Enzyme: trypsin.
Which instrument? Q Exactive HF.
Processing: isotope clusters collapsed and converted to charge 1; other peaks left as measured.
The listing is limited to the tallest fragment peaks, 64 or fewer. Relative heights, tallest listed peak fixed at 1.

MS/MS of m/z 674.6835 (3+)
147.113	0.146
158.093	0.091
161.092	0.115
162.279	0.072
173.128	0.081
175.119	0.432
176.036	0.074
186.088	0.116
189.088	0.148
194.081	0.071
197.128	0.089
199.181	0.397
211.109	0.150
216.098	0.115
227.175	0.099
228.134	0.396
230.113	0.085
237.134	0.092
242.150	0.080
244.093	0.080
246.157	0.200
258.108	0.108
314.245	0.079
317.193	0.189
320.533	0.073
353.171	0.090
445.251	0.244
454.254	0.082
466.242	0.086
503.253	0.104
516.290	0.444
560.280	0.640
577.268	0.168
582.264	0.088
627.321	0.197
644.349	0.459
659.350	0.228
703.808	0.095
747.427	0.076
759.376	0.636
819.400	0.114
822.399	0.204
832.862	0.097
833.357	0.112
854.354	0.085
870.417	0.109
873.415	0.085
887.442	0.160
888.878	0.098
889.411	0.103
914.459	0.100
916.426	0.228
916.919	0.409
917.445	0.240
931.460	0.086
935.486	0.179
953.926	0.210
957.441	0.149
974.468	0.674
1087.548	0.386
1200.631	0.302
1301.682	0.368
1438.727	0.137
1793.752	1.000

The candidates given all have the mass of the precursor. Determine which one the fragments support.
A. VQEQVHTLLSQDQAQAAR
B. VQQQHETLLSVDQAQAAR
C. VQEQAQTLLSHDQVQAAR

Candidate A.

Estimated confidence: 99%
Fragment assignments: 158.09 -> y1-17 | 175.12 -> y1 | 199.18 -> int LL-28 | 211.11 -> b2-17 | 216.10 -> int SQ | 227.18 -> int LL | 228.13 -> b2 | 230.11 -> int QE-28 | 237.13 -> int VH | 244.09 -> int QD | 246.16 -> y2 | 258.11 -> int QE | 317.19 -> y3 | 445.25 -> y4 | 466.24 -> int QVHT | 516.29 -> y5 | 627.32 -> y6-17 | 644.35 -> y6 | 759.38 -> y7 | 822.40 -> b7 | 870.42 -> y8-17 | 887.44 -> y8 | 935.49 -> b8 | 957.44 -> y9-17 | 974.47 -> y9 | 1087.55 -> y10 | 1200.63 -> y11 | 1301.68 -> y12 | 1438.73 -> y13